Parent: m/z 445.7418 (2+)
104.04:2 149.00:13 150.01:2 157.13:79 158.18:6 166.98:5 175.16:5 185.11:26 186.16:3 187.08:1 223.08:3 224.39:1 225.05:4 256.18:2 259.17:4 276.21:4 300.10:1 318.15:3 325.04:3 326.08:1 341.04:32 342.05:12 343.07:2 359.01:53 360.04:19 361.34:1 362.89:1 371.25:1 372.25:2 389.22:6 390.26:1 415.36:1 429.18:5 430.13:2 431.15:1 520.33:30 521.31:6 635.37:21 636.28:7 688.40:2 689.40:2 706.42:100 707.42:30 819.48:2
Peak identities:
175.16,y1+ +R
276.21,y2+ +T
389.22,y3+ +L
520.33,y4+ +M
635.37,y5+ +D
318.15,y5++
706.42,y6+ +A
185.11,b2+ +AI
259.17,y2-NH3+
372.25,y3-NH3+
157.13,a2+
104.04,immonium M
390.26,y3+ isotope
521.31,y4+ isotope
636.28,y5+ isotope
707.42,y6+ isotope
Peptide call: AIADMLTR (0.99)
Mods: none; Elemental formula: C37H67N11O12S; Matched intensity: 64%; Backbone bonds with an ion: 6 of 7; From protein: Small ribosomal subunit protein uS8 (rpsH, B8I7Z3); Organism: Ruminiclostridium cellulolyticum; Termini: one end was not made by the enzyme; Order not fixed by the main ion series: A1-I2

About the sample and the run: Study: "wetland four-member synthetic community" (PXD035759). Enzyme used for proteolysis: trypsin. The instrument was LTQ Orbitrap Elite, and the fragmentation method was HCD. The fragment scans are low resolution (about ±0.5 m/z).